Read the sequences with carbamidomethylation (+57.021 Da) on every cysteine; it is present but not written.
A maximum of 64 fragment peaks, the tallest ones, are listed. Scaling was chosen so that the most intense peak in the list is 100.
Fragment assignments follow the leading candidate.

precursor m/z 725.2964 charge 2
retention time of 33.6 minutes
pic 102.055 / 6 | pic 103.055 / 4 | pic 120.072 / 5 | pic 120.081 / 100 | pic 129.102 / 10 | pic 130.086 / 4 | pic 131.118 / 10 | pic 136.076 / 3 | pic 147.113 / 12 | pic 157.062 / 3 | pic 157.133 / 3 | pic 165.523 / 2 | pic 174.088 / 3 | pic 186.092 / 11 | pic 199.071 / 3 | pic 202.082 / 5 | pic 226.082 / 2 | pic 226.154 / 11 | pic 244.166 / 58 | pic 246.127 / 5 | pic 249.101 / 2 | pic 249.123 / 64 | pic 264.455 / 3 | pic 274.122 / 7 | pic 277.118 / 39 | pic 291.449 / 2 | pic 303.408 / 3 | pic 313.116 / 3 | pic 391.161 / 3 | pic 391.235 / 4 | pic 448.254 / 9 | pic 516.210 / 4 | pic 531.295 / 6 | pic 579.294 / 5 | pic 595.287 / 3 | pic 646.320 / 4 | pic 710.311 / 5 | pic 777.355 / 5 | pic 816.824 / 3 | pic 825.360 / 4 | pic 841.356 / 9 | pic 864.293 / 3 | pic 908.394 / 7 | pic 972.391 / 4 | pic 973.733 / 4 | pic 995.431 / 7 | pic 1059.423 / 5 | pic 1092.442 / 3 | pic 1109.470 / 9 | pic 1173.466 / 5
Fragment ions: 147.113 is y1+, 244.166 is y2+, 391.235 is y3+, 448.254 is y4+, 595.287 is y5+, 710.311 is y6+, 841.356 is y7+, 972.391 is y8+, 1059.423 is y9+, 1173.466 is y10+, 277.118 is b2+, 391.161 is b3+, 129.102 is y1-H2O+, 130.086 is y1-NH3+, 226.154 is y2-H2O+, 531.295 is y5-CH4SO+, 646.320 is y6-CH4SO+, 777.355 is y7-CH4SO+, 908.394 is y8-CH4SO+, 995.431 is y9-CH4SO+, 1109.470 is y10-CH4SO+, 249.123 is a2+, 174.088 is int NS-CO, 202.082 is int NS, 102.055 is imm E, 120.081 is imm F
Best match: FENSMMDM[Oxidation]GFPK - 60% or FENSM[Oxidation]MDMGFPK - 20% or FENSMM[Oxidation]DMGFPK - 15%
The doubt is over which residue is modified.
Source protein: Proteoglycan 4 isoform X1 (LOC106584136, A0A1S3PA95) | Taxon: Salmo salar

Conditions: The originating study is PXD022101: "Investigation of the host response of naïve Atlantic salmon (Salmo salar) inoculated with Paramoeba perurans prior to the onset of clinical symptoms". Sample from Salmo salar. The sample: material: blood serum. Protease used: trypsin. MS instrument: Q Exactive | fragmentation: HCD.